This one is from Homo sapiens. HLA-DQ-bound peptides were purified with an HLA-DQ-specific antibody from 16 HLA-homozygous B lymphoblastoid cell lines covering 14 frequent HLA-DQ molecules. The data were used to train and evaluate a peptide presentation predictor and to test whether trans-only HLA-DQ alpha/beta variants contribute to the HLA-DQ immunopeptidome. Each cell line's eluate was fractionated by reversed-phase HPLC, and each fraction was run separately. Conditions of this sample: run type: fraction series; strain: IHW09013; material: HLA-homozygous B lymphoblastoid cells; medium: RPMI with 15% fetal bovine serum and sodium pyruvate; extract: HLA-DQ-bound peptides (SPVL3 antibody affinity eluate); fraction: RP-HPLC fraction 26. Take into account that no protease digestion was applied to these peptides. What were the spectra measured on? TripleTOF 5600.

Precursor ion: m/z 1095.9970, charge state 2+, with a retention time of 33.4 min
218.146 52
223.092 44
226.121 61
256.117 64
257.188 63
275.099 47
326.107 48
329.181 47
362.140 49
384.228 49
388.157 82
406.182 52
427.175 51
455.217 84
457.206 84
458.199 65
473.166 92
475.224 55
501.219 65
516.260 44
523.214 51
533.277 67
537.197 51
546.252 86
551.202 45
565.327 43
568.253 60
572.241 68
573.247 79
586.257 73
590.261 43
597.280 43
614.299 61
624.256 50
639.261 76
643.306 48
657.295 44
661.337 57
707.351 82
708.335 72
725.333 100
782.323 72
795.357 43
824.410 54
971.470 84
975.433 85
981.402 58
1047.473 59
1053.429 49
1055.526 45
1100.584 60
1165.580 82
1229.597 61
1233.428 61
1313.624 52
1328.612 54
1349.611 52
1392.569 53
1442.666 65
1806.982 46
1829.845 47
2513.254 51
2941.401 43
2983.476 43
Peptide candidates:
- IDGDGQVNYEEFVQMM(+15.99)TAK (0.55)
- IDGDGQVNYEEFVQM(+15.99)MTAK (0.40)
The peaks do not settle the modification site.
From protein: Calmodulin-1 (CALM1, P0DP23)
Location: 131-149
Organism: Homo sapiens
Peaks accounted for, taking the likeliest candidate: {"y2": 218.15, "b5": 458.20, "y5-CH4SO": 533.28, "b6-H2O": 568.25, "b6": 586.26, "y5": 597.28, "y6-CH4SO": 661.34, "y6-H2O": 707.35, "y6-NH3": 708.34, "y6": 725.33, "b8-NH3": 782.32, "y7": 824.41, "y8": 971.47, "y10-CH4SO": 1165.58, "y10": 1229.60, "b12-H2O": 1349.61, "y11": 1392.57, "y12-CH4SO": 1442.67}